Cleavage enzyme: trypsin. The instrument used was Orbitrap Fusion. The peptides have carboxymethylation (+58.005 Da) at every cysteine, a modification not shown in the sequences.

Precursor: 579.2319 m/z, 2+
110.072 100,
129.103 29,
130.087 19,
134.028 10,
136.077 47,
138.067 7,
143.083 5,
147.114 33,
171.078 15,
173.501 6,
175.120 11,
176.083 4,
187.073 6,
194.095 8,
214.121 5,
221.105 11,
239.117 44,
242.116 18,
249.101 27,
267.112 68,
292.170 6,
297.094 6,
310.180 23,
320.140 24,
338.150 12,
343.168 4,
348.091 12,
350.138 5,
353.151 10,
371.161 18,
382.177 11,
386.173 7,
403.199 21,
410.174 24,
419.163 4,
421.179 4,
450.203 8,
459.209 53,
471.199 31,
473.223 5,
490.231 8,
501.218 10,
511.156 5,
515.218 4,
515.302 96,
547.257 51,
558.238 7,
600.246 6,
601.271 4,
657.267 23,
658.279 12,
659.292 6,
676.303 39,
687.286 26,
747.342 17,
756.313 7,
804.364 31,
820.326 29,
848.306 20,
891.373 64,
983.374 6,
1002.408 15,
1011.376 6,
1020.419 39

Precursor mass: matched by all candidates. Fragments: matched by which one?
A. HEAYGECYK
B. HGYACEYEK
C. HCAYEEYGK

Answer: A, HEAYGECYK.

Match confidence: confident, 99%
Peak annotations:
- 110.072: immonium H
- 129.103: y1-H2O
- 130.087: y1-NH3
- 136.077: immonium Y
- 147.114: y1
- 187.073: int GE
- 239.117: a2
- 249.101: b2-H2O
- 267.112: b2
- 292.170: y2-H2O
- 310.180: y2
- 320.140: b3-H2O
- 338.150: b3
- 348.091: int GEC
- 350.138: int YGE
- 421.179: int EAYG
- 471.199: y3
- 473.223: a4
- 501.218: b4
- 511.156: int YGEC
- 558.238: b5
- 600.246: y4
- 657.267: y5
- 659.292: a6
- 687.286: b6
- 820.326: y6
- 848.306: b7
- 891.373: y7
- 983.374: a8
- 1002.408: y8-H2O
- 1011.376: b8
- 1020.419: y8